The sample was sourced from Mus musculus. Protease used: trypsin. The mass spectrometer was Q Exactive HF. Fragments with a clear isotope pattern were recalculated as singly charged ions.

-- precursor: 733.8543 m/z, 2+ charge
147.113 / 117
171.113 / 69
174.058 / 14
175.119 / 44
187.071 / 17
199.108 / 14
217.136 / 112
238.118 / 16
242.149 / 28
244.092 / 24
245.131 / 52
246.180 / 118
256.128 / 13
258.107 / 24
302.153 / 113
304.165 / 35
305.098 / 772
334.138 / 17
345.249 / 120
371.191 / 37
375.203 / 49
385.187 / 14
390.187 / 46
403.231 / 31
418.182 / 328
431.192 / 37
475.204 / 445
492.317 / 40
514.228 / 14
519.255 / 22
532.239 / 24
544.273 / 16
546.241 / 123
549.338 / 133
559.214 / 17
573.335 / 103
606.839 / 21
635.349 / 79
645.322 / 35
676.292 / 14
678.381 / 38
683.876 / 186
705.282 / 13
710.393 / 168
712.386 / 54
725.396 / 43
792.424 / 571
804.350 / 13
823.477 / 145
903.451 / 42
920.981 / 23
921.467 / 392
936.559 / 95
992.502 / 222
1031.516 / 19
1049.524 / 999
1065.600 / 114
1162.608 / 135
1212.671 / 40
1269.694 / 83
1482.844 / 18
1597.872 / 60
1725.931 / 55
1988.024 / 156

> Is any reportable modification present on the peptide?
Yes, specifically acetylation on the N-terminus.

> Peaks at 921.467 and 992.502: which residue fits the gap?
The residue mass of alanine (A) is 71.037, which matches the gap of 71.035.

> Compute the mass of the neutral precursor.
1465.694 Da, obtained as 2 × (m/z − 1.00728).

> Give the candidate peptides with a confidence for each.
  (ac)-MMLGAEGGEGFVVK [high]

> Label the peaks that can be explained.
147.113 = y1 +K, 246.180 = y2 +V, 345.249 = y3 +V, 492.317 = y4 +F, 549.338 = y5 +G, 678.381 = y6 +E, 792.424 = y8 +GG, 921.467 = y9 +E, 992.502 = y10 +A, 1049.524 = y11 +G, 1162.608 = y12 +L, 174.058 = b1 +(ac)-M, 305.098 = b2 +M, 418.182 = b3 +L, 475.204 = b4 +G, 546.241 = b5 +A, 903.451 = y9-H2O, 1031.516 = y11-H2O, 390.187 = a3, 171.113 = LG internal, 187.071 = EG internal, 217.136 = ML-CO internal, 242.149 = LGA internal, 244.092 = EGG internal, 245.131 = ML internal, 258.107 = GAE internal, 302.153 = MLG internal, 304.165 = GFV internal, 334.138 = EGF internal, 371.191 = LGAE internal, 403.231 = GFVV internal

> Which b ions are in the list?
b1, b2, b3, b4 and b5.